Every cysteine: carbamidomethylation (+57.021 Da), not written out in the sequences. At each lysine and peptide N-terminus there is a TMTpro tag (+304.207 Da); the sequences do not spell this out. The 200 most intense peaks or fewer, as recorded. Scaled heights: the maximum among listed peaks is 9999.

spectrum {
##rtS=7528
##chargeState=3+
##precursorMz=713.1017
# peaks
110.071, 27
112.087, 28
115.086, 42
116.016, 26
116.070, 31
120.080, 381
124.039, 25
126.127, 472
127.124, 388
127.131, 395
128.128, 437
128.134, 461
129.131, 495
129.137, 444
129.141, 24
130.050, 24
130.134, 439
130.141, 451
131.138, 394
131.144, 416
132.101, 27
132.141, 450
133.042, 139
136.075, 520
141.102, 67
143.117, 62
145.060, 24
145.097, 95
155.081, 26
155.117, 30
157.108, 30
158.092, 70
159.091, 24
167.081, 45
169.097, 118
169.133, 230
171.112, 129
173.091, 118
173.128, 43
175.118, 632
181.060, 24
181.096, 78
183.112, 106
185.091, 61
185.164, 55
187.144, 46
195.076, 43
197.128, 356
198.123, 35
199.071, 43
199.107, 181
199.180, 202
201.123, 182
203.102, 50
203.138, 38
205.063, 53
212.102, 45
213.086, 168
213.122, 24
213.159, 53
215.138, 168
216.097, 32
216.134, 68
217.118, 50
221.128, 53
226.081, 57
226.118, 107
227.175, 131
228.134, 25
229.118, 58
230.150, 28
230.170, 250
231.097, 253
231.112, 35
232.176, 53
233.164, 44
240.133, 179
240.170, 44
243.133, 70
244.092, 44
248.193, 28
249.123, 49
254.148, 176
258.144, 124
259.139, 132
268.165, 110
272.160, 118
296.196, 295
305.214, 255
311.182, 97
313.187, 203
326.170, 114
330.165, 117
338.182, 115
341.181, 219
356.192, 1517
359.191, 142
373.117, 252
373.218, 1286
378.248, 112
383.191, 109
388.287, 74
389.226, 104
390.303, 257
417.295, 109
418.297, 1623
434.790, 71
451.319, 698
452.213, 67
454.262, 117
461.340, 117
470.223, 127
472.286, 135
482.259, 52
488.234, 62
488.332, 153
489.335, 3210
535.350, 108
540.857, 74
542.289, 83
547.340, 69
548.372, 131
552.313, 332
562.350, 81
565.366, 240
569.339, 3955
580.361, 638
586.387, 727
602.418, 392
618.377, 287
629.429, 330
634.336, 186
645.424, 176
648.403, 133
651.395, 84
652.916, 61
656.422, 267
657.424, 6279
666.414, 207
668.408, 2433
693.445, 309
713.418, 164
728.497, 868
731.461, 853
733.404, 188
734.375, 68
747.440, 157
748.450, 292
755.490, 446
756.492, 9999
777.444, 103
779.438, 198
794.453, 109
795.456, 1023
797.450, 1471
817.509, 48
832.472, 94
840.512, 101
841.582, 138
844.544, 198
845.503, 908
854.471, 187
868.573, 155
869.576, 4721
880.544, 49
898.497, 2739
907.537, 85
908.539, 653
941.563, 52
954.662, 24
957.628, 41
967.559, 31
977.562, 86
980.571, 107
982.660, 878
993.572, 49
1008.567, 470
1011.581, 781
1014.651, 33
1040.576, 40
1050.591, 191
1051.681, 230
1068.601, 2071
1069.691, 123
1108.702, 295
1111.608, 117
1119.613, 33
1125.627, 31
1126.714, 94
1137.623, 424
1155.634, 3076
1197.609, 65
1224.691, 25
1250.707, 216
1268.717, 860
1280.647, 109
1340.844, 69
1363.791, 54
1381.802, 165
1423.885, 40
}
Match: LAPAVLLSGLTEVPVPTR
Probability correct: 99%
Alternatives: none found
Modifications: only the fixed ones; Theoretical neutral mass: 2136.2843 Da; Share of listed intensity explained: 79%; Cleavages seen: 16 of 17; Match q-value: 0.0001; Precursor neutral mass: 2136.283 Da; Residues the ladder does not order: P16-T17
Peak identities: imm(R-NH3) at 112.09; reporter at 126.13; reporter at 127.12; reporter at 127.13; reporter at 128.13; reporter at 128.13; reporter at 129.13; reporter at 129.14; reporter at 129.14; reporter at 130.13; reporter at 130.14; reporter at 131.14; reporter at 131.14; reporter at 132.14; AP-CO internal at 141.10; AV-CO internal at 143.12; SG internal at 145.06; y1-H2O at 157.11; y1-NH3 at 158.09; AP internal at 169.10; VP-CO internal at 169.13; AV internal at 171.11; LS-CO internal at 173.13; y1 at 175.12; PT-H2O internal at 181.10; LS-H2O internal at 183.11; VL-CO internal at 185.16; LT-CO internal at 187.14; VP internal at 197.13; PT internal at 199.11; LL-CO internal at 199.18; LS internal at 201.12; TE-CO internal at 203.10; TE-H2O internal at 213.09; VL internal at 213.16; LT internal at 215.14; LL internal at 227.18; y4-NH3++ at 228.13; EV internal at 229.12; TE internal at 231.10; APA internal at 240.13; GLT-H2O internal at 254.15; LSG internal at 258.14; y2-NH3 at 259.14; PAV internal at 268.17; GLT internal at 272.16; VPV internal at 296.20; cleaved tag at 305.21; EVP internal at 326.17; TEV internal at 330.17; y3-NH3 at 356.19; SGLT internal at 359.19; y3 at 373.22; a1 at 390.30; b1 at 418.30; a2 at 461.34; y4 at 472.29; b2 at 489.34; y5-NH3 at 552.31; y5 at 569.34; b3 at 586.39; a4 at 629.43; b4 at 657.42; y6 at 668.41; a5 at 728.50; b5 at 756.49; y7-H2O at 779.44; y7 at 797.45; a6 at 841.58; b6 at 869.58; y8 at 898.50; a7 at 954.66; b7 at 982.66; y9-H2O at 993.57; y9 at 1011.58; y10-H2O at 1050.59; b8-H2O at 1051.68; y10 at 1068.60; b8 at 1069.69; b9-H2O at 1108.70; b9 at 1126.71; y11-H2O at 1137.62; y11 at 1155.63; y12-H2O at 1250.71; y12 at 1268.72; b11 at 1340.84; y13-H2O at 1363.79; y13 at 1381.80

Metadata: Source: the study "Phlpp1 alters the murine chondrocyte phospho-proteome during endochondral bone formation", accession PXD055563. Sampled organism(s): Mus musculus. Recorded for this sample: material: chondrocytes; extract: total protein (unenriched); fraction: 11. The protein sample was treated with trypsin for digestion. Acquired on Orbitrap Fusion Lumos.